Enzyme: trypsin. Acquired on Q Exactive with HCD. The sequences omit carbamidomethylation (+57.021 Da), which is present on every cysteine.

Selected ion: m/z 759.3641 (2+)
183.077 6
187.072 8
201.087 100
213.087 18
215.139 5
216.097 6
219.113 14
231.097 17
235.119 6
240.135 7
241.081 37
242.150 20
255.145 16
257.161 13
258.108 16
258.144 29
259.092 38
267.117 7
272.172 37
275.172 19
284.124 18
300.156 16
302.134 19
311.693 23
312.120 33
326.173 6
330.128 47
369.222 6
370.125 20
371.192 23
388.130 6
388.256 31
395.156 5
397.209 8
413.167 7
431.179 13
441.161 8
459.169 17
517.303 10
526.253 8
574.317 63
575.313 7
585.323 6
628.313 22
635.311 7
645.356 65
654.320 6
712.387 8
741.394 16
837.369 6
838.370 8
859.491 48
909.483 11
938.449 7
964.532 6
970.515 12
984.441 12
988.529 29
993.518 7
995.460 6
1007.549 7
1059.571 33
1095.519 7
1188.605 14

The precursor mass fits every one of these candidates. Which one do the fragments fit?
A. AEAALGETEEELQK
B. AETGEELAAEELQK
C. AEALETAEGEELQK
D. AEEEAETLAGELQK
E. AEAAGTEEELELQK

Choose D, AEEEAETLAGELQK. How many b and y ions does each candidate match? 4 for A, 5 for B, 4 for C, 12 for D and 4 for E.

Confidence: 0.90
Interpreted peaks:
mz,ion
183.077,b2-H2O
187.072,int GE
201.087,b2
213.087,int ET-H2O
215.139,int TL
231.097,int ET
241.081,int EE-H2O
242.150,int LQ
257.161,y2-H2O
258.108,int AGE
258.144,y2-NH3
259.092,int EE
275.172,y2
300.156,int GEL
302.134,a3
312.120,b3-H2O
330.128,b3
371.192,int ELQ
388.256,y3
431.179,a4
441.161,b4-H2O
459.169,b4
517.303,y4
574.317,y5
645.356,y6
859.491,y8
970.515,y9-H2O
988.529,y9
1059.571,y10
1188.605,y11